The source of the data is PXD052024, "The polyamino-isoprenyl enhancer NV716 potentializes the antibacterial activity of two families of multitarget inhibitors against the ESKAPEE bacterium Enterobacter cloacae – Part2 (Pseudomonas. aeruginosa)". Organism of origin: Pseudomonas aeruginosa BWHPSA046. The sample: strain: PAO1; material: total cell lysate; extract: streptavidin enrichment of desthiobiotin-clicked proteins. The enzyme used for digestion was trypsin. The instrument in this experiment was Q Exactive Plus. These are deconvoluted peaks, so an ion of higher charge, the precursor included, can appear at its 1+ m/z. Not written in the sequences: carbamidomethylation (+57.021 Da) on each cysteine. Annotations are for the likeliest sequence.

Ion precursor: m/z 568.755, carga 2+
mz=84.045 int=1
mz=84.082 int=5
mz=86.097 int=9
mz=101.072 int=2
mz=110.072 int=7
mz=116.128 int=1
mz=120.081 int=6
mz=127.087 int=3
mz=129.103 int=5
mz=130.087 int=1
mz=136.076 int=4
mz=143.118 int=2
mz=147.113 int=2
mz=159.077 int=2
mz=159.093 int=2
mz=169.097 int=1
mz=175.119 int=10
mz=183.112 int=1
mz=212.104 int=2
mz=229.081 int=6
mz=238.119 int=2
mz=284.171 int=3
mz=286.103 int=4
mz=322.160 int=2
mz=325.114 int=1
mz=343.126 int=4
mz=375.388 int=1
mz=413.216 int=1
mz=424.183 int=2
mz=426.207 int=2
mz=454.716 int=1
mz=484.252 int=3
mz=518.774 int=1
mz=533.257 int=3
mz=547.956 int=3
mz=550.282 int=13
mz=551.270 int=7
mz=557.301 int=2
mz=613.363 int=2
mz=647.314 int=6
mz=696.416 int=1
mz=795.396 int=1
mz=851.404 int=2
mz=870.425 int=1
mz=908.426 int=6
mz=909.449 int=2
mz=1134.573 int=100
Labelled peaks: {"110.07": "immonium H", "120.08": "immonium F", "229.08": "b2", "908.43": "y8", "647.31": "y5", "129.10": "y1-H2O", "84.08": "immonium K-NH3", "343.13": "b4", "136.08": "immonium Y", "286.10": "b3", "284.17": "y2", "484.25": "y4", "851.40": "y7", "426.21": "y7++", "147.11": "y1", "454.72": "y8++", "84.05": "immonium E-H2O", "130.09": "y1-NH3", "413.22": "y3", "325.11": "b4-H2O"}
Match: (+27.99)-EAGGFYAEHK (0.80)